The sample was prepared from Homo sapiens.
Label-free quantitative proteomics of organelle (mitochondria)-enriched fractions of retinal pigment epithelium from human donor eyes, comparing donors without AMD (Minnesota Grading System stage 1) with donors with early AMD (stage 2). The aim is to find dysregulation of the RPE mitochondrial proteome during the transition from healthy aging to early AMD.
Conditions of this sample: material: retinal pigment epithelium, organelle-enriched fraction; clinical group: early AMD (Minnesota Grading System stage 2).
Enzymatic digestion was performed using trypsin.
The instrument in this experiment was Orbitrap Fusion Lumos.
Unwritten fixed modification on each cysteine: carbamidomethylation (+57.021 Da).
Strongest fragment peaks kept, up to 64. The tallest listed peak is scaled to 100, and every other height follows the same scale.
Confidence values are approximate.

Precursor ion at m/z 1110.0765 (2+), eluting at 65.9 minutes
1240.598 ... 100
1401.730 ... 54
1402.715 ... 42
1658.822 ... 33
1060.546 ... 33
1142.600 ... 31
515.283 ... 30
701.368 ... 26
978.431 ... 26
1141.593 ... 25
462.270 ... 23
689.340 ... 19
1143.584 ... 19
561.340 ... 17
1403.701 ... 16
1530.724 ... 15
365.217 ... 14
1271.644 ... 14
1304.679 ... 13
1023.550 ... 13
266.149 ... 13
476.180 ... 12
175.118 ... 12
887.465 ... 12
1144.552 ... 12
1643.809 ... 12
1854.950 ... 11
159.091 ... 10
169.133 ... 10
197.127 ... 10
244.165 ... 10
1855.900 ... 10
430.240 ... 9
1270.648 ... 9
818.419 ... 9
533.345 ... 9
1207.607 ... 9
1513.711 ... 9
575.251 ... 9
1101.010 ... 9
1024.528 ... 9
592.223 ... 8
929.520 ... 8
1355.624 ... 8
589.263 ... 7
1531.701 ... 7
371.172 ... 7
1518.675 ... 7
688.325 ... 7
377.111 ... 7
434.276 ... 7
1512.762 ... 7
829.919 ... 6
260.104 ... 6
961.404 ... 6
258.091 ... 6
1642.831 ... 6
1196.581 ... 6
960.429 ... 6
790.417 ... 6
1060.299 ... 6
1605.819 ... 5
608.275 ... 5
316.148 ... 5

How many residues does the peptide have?
23 amino acid residues.

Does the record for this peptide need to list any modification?
No, there is none to report.

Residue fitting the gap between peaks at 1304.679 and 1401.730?
The gap equals 97.051 and corresponds to proline (P), which has a residue mass of 97.053.

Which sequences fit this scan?
- VPPAPVPCPPPSPGPSAVPSSPK, 99%

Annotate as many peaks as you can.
{"1401.73": "y15+", "1658.82": "y17+", "1060.55": "y22++", "515.28": "y5+", "701.37": "y15++", "462.27": "b5+", "561.34": "b6+", "365.22": "b4+", "1304.68": "y14+", "1023.55": "y11+", "266.15": "internal-PPA", "1854.95": "y19+", "169.13": "a2+", "197.13": "b2+", "244.17": "y2+", "818.42": "b8+", "533.35": "a6+", "434.28": "a5+", "829.92": "y17++", "1605.82": "b17+"}
Likely also present: VCSEVLQMEPDNVNALKDR (2+, m/z 1109.03): y1+ 175.12, b2+ 260.10, b4+ 476.18, b5+ 575.25, y8+ 929.52, y10+ 1141.59, y14+ 1642.83